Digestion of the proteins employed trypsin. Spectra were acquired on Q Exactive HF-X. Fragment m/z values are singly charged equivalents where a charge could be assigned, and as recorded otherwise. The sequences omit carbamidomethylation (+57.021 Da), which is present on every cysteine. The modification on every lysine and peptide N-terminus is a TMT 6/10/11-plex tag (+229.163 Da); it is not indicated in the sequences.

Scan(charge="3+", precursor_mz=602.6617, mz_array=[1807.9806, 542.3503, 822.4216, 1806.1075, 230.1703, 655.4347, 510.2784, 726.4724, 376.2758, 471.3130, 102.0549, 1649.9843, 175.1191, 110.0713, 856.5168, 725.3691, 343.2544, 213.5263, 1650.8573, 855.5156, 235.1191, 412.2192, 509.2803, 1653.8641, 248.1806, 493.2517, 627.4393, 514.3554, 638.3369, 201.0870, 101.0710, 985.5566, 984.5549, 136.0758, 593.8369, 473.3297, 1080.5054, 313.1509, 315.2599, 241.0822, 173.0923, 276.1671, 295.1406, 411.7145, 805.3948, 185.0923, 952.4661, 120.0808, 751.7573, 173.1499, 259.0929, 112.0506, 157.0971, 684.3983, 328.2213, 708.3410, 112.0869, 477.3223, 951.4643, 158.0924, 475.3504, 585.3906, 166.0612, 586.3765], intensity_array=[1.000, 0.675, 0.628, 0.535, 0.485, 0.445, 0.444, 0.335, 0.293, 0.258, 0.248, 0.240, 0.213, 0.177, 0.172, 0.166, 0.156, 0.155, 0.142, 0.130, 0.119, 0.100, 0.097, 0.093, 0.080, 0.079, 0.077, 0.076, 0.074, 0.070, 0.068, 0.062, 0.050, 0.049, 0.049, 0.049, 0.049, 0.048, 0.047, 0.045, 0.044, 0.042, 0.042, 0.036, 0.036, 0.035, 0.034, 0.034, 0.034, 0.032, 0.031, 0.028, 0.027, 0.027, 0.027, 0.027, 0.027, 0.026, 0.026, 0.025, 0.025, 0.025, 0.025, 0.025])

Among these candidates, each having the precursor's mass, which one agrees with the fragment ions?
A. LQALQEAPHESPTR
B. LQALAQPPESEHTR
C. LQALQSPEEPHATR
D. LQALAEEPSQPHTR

Option: D; peptide: LQALAEEPSQPHTR.

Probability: 0.99
Assigned peaks: imm Q at 101.0710 | imm E at 102.0549 | imm H at 110.0713 | imm R-17 at 112.0869 | internal-PS-28 at 157.0971 | y1-17 at 158.0924 | internal-AE-28 at 173.0923 | y1 at 175.1191 | internal-PS at 185.0923 | internal-AE at 201.0870 | tag ion at 230.1703 | internal-PH at 235.1191 | internal-EE-18 at 241.0822 | internal-EE at 259.0929 | y2 at 276.1671 | internal-PSQ-18 at 295.1406 | internal-PSQ at 313.1509 | a1 at 315.2599 | b1 at 343.2544 | y7^2 at 411.7145 | b2 at 471.3130 | y4-17 at 493.2517 | y4 at 510.2784 | a3 at 514.3554 | b3 at 542.3503 | a4 at 627.4393 | y5 at 638.3369 | b4 at 655.4347 | y6-17 at 708.3410 | y6 at 725.3691 | b5 at 726.4724 | y7-17 at 805.3948 | y7 at 822.4216 | b6 at 855.5156 | y8 at 951.4643 | b7 at 984.5549 | b7 13C at 985.5566 | y9 at 1080.5054